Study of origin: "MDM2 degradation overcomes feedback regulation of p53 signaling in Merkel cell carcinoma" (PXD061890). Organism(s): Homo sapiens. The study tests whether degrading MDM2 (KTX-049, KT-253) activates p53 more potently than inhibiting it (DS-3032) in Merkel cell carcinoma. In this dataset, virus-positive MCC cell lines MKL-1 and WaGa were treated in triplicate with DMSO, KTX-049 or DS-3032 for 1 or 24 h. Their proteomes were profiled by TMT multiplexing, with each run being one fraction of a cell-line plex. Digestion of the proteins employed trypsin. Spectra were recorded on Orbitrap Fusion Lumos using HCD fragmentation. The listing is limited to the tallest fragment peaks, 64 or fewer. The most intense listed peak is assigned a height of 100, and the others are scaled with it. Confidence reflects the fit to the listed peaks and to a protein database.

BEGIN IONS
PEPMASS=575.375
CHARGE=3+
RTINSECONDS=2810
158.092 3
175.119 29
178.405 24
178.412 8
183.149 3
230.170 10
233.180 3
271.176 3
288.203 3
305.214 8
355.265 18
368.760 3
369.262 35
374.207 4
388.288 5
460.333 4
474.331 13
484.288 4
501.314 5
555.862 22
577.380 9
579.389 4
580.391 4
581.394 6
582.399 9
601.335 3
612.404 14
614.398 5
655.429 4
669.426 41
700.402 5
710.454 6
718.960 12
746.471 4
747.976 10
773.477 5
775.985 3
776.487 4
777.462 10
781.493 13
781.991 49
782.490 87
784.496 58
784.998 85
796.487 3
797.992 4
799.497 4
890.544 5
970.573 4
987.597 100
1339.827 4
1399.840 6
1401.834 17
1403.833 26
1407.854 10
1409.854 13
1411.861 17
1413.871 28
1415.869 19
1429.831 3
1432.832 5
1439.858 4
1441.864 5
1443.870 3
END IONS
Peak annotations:
175.119: y1
288.203: y2
501.314: y4
614.398: y5
777.462: y6
890.544: y7
987.597: y8
369.262: b1++
474.331: b3++
555.862: b4++
612.404: b5++
669.426: b6++
718.960: b7++
158.092: y1-NH3
271.176: y2-NH3
484.288: y4-NH3
970.573: y8-NH3
710.454: b7-NH3++
374.207: int PIY
601.335: int PIYIN
700.402: int PIYINV
305.214: tag ion
Best candidate: [TMTpro]-K[TMTpro]PIYINVIR
Match confidence: high
Cleavages seen: 8 of 8
Organism: Homo sapiens
Measured neutral mass: 1723.103 Da
Stretches of unproven order: none